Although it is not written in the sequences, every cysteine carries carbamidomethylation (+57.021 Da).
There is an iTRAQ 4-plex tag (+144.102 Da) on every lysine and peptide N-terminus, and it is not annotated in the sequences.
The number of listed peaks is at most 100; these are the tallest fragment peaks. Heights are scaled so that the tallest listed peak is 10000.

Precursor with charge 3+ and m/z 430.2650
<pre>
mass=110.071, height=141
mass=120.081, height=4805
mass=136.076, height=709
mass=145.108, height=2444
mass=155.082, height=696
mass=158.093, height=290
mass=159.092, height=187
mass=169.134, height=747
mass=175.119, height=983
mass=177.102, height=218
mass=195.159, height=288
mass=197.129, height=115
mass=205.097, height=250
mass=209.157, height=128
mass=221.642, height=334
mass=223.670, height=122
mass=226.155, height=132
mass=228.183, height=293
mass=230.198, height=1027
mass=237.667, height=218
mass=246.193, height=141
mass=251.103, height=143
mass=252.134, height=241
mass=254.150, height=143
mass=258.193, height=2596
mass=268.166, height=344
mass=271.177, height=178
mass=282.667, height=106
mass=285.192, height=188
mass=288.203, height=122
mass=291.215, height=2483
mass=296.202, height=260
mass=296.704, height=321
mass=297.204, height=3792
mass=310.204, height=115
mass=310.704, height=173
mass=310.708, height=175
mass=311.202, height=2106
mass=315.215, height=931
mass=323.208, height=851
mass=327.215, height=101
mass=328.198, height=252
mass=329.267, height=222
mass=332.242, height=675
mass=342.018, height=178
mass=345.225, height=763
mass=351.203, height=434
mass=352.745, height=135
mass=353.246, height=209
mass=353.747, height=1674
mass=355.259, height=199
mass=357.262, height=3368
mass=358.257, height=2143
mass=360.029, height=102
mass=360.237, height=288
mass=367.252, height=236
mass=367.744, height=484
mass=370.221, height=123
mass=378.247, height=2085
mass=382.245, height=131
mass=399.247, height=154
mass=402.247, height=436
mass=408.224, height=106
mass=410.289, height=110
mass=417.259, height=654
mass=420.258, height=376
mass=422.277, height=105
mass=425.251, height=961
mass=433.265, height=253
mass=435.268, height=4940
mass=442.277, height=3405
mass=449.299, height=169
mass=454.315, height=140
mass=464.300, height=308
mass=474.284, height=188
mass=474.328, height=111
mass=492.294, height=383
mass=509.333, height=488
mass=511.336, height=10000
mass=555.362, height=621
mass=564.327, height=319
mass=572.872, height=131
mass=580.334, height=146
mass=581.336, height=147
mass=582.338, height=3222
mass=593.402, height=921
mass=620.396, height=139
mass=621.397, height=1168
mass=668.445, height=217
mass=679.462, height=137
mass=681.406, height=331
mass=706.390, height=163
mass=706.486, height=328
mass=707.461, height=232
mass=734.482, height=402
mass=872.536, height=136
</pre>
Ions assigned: 291.22: y1 +K; 378.25: y2 +S; 435.27: y3 +G; 582.34: y4 +F; 681.41: y5 +V; 258.19: b1 +L; 357.26: b2 +V; 454.32: b3 +P; 511.34: b4 +G; 707.46: b6 +PV; 360.24: y2-H2O; 417.26: y3-H2O; 564.33: y4-H2O; 282.67: y4-H2O(2+); 230.20: a1; 329.27: a2; 679.46: a6; 155.08: int. PG; 169.13: int. VP-CO; 177.10: int. FG-CO; 197.13: int. VP; 205.10: int. FG; 252.13: int. PGP; 254.15: int. VPG; 351.20: int. VPGP; 120.08: imm F; 145.11: cleaved tag
Plausible peptides:
1. LVPGPVFGSK (0.99)
Formula: C56[13C]6H101N13[15N]2O14
Explained intensity: 56%
Taxon: Mus musculus
Measured neutral mass: 1287.773 Da
Order not shown by the fragments: none

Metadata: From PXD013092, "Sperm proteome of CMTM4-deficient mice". Sampled organism(s): Mus musculus. The sample: material: sperm; itraq mix: Cmtm4 knockout and wild type. The digestion used trypsin. Measurements were performed with Q Exactive as the instrument.